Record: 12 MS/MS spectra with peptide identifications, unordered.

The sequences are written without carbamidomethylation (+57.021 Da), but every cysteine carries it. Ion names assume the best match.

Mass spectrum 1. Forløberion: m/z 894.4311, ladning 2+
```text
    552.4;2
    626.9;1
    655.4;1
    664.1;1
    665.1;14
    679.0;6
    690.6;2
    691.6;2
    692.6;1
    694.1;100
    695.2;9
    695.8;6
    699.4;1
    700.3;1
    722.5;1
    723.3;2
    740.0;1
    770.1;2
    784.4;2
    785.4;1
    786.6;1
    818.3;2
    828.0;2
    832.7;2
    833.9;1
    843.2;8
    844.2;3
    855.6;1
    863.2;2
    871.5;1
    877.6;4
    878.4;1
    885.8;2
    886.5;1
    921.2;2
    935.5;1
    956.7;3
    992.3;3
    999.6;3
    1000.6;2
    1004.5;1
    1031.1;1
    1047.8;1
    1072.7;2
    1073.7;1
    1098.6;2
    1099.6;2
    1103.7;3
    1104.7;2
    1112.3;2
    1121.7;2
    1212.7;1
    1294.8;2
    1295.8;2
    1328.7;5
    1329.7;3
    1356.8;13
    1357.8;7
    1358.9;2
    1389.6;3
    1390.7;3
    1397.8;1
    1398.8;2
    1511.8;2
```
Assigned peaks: {"1098.6": "b14", "1389.6": "y15", "1390.7": "y15 iso1"}
Peptide call: GRGGAGAGAEAGGELGELMK
Conf.: 90%
Competing matches: n/a
Mods: none; Monoisotopic mass: 1786.8632 Da; Stretches of unproven order: G1-A5, G6-E14, L15-K20

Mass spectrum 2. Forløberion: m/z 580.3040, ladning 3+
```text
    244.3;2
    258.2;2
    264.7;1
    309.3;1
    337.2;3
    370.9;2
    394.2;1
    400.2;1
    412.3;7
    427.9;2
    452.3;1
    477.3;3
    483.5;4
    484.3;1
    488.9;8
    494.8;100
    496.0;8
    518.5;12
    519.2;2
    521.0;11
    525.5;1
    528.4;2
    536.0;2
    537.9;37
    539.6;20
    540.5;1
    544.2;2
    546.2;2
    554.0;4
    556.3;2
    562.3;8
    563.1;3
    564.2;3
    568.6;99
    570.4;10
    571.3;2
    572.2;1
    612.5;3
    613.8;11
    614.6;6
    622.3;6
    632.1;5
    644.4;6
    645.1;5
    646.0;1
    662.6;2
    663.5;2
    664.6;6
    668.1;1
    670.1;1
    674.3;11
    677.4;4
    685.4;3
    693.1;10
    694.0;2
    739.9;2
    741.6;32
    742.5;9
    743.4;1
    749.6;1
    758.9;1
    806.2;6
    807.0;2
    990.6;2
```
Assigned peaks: {"337.2": "b4-H2O", "412.3": "b5", "477.3": "y8²⁺", "494.8": "y14³⁺", "518.5": "y15³⁺", "521.0": "y9²⁺", "539.6": "b12-H2O²⁺", "570.4": "y10²⁺", "613.8": "y11²⁺", "664.6": "y12²⁺", "693.1": "y13²⁺", "741.6": "y14²⁺"}
Peptide call: EGAPGTSVSVNPDKPRK
Conf.: 99%
Competing matches: n/a
Mods: none; Monoisotopic mass: 1737.9010 Da; Stretches of unproven order: E1-G2, V10-K17

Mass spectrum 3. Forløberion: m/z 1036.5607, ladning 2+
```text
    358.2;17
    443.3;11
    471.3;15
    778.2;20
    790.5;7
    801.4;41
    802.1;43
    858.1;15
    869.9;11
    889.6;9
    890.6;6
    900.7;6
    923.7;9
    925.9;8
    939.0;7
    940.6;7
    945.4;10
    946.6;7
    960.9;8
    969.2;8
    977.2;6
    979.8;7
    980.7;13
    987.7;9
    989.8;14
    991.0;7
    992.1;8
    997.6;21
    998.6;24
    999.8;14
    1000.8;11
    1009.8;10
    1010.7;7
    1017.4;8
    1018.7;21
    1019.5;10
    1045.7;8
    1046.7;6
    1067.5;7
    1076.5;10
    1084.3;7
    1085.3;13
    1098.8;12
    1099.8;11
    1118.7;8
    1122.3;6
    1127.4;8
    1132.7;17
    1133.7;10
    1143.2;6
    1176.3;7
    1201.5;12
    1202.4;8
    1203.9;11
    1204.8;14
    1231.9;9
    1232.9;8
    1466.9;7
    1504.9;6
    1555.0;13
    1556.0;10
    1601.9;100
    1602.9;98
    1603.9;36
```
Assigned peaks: {"358.2": "b3", "443.3": "a4 or y5-H2O", "471.3": "b4", "790.5": "y8", "801.4": "y17²⁺", "858.1": "y18²⁺", "889.6": "y9", "890.6": "y9 iso1", "940.6": "b9", "1045.7": "y11", "1046.7": "y11 iso1", "1132.7": "y12", "1133.7": "y12 iso1", "1231.9": "y13", "1232.9": "y13 iso1", "1504.9": "y16", "1601.9": "y17", "1602.9": "y17 iso1"}
Peptide call: LPFIPGSEVSGVVTEVASGVK
Conf.: 99%
Competing matches: n/a
Mods: none; Monoisotopic mass: 2071.1201 Da; Stretches of unproven order: L1-F3, G6-E8, G11-V12, T14-K21

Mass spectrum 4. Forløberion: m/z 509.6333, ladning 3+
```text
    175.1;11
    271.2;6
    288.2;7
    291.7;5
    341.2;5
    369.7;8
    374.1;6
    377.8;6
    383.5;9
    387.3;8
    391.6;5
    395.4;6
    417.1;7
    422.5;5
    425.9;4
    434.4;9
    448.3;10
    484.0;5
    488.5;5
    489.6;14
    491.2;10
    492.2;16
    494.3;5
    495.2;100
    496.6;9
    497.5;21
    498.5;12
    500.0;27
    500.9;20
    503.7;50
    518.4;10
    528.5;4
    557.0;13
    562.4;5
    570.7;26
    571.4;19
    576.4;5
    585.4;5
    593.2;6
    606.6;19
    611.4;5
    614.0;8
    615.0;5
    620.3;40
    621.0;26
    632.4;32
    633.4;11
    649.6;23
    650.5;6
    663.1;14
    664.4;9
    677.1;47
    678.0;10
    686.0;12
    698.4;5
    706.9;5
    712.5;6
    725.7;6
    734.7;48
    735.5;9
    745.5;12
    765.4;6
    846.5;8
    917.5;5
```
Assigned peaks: {"175.1": "y1", "271.2": "y2-NH3", "288.2": "y2", "341.2": "b6²⁺", "387.3": "y3", "448.3": "b8²⁺", "496.6": "b9-H2O²⁺", "503.7": "parent-H2O³⁺", "518.4": "y4", "570.7": "b10²⁺", "620.3": "b11²⁺", "632.4": "y5", "633.4": "y5 iso1", "677.1": "b12²⁺", "686.0": "y12²⁺", "745.5": "y6", "846.5": "y7", "917.5": "y8"}
Peptide call: RRVPTATLNMVLR
Conf.: 99%
Competing matches: n/a
Mods: none; Monoisotopic mass: 1525.8875 Da; Stretches of unproven order: R2-T5

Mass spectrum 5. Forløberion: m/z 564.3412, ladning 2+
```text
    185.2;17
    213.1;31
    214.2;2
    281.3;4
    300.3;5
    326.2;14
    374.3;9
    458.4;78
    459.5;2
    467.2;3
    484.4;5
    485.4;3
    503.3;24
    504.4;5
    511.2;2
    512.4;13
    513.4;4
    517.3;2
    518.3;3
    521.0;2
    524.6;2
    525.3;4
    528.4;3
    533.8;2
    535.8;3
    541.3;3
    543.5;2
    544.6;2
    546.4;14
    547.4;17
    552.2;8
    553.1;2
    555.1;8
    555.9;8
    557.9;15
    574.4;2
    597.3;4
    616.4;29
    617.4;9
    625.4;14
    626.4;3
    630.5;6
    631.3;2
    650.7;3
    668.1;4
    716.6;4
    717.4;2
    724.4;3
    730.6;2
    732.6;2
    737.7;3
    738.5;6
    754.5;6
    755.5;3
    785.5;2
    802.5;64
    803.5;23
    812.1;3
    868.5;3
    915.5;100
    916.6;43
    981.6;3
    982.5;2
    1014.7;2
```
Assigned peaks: {"185.2": "a2", "213.1": "b2", "326.2": "b3", "374.3": "y3", "458.4": "y7²⁺", "484.4": "a4", "503.3": "y4", "504.4": "y4 iso1", "512.4": "b4", "513.4": "b4 iso1", "616.4": "y5", "617.4": "y5 iso1", "625.4": "b5", "626.4": "b5 iso1", "754.5": "b6", "755.5": "b6 iso1", "785.5": "y6-NH3", "802.5": "y6", "803.5": "y6 iso1", "868.5": "b7", "915.5": "y7", "916.6": "y7 iso1", "981.6": "b8", "1014.7": "y8"}
Peptide call: LVIWLENLK
Conf.: 99%
Competing matches: n/a
Mods: none; Monoisotopic mass: 1126.6750 Da; Stretches of unproven order: none

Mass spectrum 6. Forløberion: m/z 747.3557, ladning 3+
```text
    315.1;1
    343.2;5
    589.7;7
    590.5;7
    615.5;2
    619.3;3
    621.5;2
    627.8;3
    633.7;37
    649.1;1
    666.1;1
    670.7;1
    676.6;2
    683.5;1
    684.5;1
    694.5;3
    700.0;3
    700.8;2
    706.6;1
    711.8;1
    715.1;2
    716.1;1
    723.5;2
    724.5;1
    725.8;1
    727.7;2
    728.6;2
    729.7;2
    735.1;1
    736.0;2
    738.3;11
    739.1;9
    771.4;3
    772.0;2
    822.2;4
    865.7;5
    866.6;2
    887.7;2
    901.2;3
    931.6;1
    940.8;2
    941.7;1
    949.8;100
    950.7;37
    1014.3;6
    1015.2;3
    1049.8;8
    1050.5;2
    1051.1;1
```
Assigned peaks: {"343.2": "b4", "633.7": "y21³⁺", "736.0": "b18²⁺", "822.2": "y18²⁺", "865.7": "y19²⁺", "901.2": "y20²⁺", "949.8": "y21²⁺", "1014.3": "y22²⁺", "1049.8": "y23²⁺"}
Peptide call: AAAEPASTSSANGSGPGGAAAERPR
Conf.: 90%
Competing matches: n/a
Mods: none; Monoisotopic mass: 2239.0577 Da; Stretches of unproven order: T8-G18, A19-R25

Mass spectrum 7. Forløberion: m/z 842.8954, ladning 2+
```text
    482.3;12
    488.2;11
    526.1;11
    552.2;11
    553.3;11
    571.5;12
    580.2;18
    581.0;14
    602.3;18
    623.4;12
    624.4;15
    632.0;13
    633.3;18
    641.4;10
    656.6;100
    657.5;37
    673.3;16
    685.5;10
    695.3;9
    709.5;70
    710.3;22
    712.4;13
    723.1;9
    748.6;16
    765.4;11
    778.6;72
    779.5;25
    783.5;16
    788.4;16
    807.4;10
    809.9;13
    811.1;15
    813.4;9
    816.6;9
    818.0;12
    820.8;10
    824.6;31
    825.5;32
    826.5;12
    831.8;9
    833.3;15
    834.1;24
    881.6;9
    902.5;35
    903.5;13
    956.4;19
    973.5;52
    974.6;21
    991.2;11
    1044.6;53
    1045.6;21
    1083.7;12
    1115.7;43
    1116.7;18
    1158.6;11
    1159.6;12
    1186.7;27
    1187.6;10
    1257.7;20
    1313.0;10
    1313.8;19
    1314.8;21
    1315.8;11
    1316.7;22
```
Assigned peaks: {"482.3": "b7-NH3", "488.2": "y4", "553.3": "b8-NH3", "602.3": "y6", "623.4": "b9-H2O", "624.4": "b9-NH3", "641.4": "b9", "673.3": "y7", "712.4": "b10", "765.4": "b11-H2O", "783.5": "b11", "788.4": "y8", "834.1": "parent-H2O²⁺", "902.5": "y9", "903.5": "y9 iso1", "973.5": "y10", "974.6": "y10 iso1", "1044.6": "y11", "1045.6": "y11 iso1", "1083.7": "b14", "1115.7": "y12", "1116.7": "y12 iso1", "1186.7": "y13", "1187.6": "y13 iso1", "1257.7": "y14"}
Peptide call: GGANGAAAAAANDAGGLEAR
Conf.: 99%
Competing matches: n/a
Mods: none; Monoisotopic mass: 1683.7925 Da; Stretches of unproven order: G1-A6, L17-R20

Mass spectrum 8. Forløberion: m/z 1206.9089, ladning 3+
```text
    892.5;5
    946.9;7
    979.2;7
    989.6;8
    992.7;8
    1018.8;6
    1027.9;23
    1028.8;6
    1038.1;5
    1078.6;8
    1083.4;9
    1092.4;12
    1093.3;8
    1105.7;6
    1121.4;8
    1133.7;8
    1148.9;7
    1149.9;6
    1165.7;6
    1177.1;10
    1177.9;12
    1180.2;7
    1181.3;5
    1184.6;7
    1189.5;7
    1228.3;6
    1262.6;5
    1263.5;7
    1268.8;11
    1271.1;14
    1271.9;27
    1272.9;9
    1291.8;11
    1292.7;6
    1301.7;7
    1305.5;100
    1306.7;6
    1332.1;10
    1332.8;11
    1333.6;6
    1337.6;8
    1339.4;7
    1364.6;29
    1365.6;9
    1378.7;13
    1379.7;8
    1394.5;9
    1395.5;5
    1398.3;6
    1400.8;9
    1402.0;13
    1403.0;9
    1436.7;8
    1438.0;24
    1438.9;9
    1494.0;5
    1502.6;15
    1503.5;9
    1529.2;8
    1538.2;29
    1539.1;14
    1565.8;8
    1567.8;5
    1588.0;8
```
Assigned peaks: {"892.5": "b8", "979.2": "y20²⁺", "1027.9": "y21²⁺", "1078.6": "b9", "1092.4": "y22²⁺", "1121.4": "b21²⁺", "1133.7": "y11", "1148.9": "y23²⁺", "1177.1": "y24²⁺", "1271.1": "y26²⁺", "1291.8": "y13", "1292.7": "y13 iso1", "1305.5": "b12-H2O", "1364.6": "y27²⁺", "1378.7": "y14", "1379.7": "y14 iso1", "1436.7": "b13", "1438.0": "y28²⁺", "1502.6": "y29²⁺", "1538.2": "y30²⁺ or b30²⁺", "1565.8": "b14"}
Peptide call: ADQMVAEFWSTGLEPHAVSAISGTGTGEMLDVLAK
Conf.: 90%
Competing matches: n/a
Mods: none; Monoisotopic mass: 3617.7382 Da; Stretches of unproven order: A1-A6, S10-T11, H16-I21, G23-T24, G25-K35

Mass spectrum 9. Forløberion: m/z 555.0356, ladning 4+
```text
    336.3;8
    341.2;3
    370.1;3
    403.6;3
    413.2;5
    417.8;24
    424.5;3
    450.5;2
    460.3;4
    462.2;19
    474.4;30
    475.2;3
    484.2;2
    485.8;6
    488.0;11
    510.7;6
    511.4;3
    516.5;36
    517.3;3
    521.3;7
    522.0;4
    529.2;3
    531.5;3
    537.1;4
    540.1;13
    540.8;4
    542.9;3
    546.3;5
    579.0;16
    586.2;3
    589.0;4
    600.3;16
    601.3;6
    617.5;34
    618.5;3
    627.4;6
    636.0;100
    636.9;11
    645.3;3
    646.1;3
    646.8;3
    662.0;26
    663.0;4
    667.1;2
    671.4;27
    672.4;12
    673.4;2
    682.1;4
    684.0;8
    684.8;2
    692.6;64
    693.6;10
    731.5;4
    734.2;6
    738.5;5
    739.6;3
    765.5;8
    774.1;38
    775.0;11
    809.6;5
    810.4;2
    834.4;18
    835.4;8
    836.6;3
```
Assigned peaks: {"417.8": "b8²⁺", "462.2": "y13³⁺", "474.4": "b9²⁺", "516.5": "y14³⁺", "529.2": "b5", "540.1": "y15³⁺", "579.0": "y11²⁺", "600.3": "b6", "601.3": "b6 iso1", "636.0": "y12²⁺", "671.4": "b7", "672.4": "b7 iso1", "692.6": "y13²⁺", "774.1": "y14²⁺", "834.4": "b8", "835.4": "b8 iso1"}
Peptide call: RVEGSAAYLNDAATELAPGRR
Conf.: 99%
Competing matches: n/a
Mods: none; Monoisotopic mass: 2216.1298 Da; Stretches of unproven order: R1-S5, D11-R21

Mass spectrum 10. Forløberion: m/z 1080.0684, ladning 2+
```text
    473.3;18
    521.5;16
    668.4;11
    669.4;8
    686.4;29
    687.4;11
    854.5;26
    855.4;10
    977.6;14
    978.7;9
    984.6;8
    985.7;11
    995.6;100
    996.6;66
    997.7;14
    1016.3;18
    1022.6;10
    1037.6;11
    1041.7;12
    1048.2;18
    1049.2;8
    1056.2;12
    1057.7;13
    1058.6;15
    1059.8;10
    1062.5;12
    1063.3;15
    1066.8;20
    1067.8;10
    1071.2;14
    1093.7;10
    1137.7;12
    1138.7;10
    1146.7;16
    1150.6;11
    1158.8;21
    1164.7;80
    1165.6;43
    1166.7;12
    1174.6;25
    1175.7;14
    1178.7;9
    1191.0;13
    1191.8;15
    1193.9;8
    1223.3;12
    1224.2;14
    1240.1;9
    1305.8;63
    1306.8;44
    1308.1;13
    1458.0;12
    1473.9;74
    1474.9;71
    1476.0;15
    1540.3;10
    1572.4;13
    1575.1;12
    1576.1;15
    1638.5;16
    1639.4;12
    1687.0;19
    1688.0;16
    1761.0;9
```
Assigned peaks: {"473.3": "y5", "668.4": "b8-H2O", "686.4": "b8", "687.4": "b8 iso1", "854.5": "b10", "855.4": "b10 iso1", "977.6": "y11-H2O", "978.7": "y11-H2O iso1", "995.6": "y11", "996.6": "y11 iso1", "1016.3": "y24²⁺", "1022.6": "b12", "1066.8": "y12", "1067.8": "y12 iso1", "1071.2": "parent-H2O²⁺", "1093.7": "b13", "1137.7": "y13", "1138.7": "y13 iso1", "1146.7": "b14-H2O", "1164.7": "b14", "1165.6": "b14 iso1", "1305.8": "y15", "1306.8": "y15 iso1", "1473.9": "y17", "1474.9": "y17 iso1", "1575.1": "y18", "1687.0": "b20", "1688.0": "b20 iso1"}
Peptide call: KAAEGGATPAPAAAPPVGATPASAK
Conf.: 90%
Competing matches: n/a
Mods: none; Monoisotopic mass: 2158.1382 Da; Stretches of unproven order: A2-A7, P9-A10, P11-A12, P15-T20, P21-K25

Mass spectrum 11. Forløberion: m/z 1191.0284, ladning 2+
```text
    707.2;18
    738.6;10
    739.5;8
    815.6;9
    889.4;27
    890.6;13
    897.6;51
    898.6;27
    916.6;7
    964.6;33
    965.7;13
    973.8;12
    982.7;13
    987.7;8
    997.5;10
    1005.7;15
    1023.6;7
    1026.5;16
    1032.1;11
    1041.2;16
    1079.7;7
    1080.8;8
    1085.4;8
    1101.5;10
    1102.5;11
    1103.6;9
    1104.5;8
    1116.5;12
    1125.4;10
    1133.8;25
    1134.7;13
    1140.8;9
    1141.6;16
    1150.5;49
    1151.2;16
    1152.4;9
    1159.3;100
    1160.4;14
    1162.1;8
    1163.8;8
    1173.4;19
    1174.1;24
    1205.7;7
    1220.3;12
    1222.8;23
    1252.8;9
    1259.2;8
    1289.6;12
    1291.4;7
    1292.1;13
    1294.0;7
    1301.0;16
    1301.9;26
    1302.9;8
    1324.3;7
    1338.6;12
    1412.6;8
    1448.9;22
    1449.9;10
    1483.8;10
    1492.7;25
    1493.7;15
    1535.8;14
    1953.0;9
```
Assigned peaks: {"889.4": "y8", "890.6": "y8 iso1", "897.6": "y16-H2O²⁺", "916.6": "b9-NH3", "1005.7": "y18²⁺", "1026.5": "y9", "1041.2": "y19²⁺", "1133.8": "y21²⁺", "1141.6": "b11-H2O", "1159.3": "b11", "1160.4": "b11 iso1", "1205.7": "y11-NH3", "1222.8": "y11", "1338.6": "b13-NH3", "1448.9": "y13", "1449.9": "y13 iso1", "1492.7": "b14", "1493.7": "b14 iso1", "1535.8": "y14", "1953.0": "b18"}
Peptide call: DANAPTM(ox)ESPEPVHPSFEAPKN
Conf.: 90%
Competing matches: n/a
Mods: oxidation on M7; Monoisotopic mass: 2380.0641 Da; Stretches of unproven order: A2-N3, P5-E8, P10-E11, P12-V13, P15-E18, A19-N22

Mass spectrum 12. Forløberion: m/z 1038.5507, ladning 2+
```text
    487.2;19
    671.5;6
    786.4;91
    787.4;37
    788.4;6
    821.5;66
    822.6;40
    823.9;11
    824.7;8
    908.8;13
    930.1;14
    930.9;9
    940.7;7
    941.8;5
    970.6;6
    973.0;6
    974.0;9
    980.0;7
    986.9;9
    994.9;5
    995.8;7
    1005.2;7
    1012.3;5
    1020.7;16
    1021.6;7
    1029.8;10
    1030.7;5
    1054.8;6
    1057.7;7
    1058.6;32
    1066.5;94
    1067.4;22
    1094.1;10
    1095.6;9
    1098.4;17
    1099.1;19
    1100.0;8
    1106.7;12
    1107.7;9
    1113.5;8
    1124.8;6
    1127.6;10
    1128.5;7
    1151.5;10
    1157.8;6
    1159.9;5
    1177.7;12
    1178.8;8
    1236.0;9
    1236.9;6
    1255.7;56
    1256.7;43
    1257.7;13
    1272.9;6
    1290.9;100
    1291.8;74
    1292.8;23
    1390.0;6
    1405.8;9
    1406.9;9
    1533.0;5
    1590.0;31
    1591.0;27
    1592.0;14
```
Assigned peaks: {"487.2": "b4", "671.5": "b6", "786.4": "b7", "787.4": "b7 iso1", "821.5": "y7", "822.6": "y7 iso1", "970.6": "b9", "1029.8": "parent-H2O²⁺", "1106.7": "y10", "1107.7": "y10 iso1", "1177.7": "y11", "1178.8": "y11 iso1", "1255.7": "b12", "1256.7": "b12 iso1", "1272.9": "y12-H2O", "1290.9": "y12", "1291.8": "y12 iso1", "1405.8": "y13", "1406.9": "y13 iso1", "1590.0": "y15", "1591.0": "y15 iso1"}
Peptide call: SRQDALDLAGLDYLILSGR
Conf.: 90%
Competing matches: n/a
Mods: none; Monoisotopic mass: 2075.1011 Da; Stretches of unproven order: S1-D4, A5-L6, G10-D12, Y13-R19

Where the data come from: The sample was sourced from Chlamydomonas reinhardtii. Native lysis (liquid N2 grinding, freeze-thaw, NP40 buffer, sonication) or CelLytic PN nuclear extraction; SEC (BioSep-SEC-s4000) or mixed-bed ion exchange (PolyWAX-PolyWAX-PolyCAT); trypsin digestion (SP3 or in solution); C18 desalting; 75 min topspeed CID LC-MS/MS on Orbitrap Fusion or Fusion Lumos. The sample: run type: fraction series; strain: UTEX 2337 (cell wall-less); material: whole cells; extract: nuclear extract (CelLytic PN kit); method: size exclusion fractionation (BioSep-SEC-s4000), Orbitrap Fusion; fraction: 34. Proteins were cut into peptides with trypsin. Fragment m/z values are accurate only to about 0.5.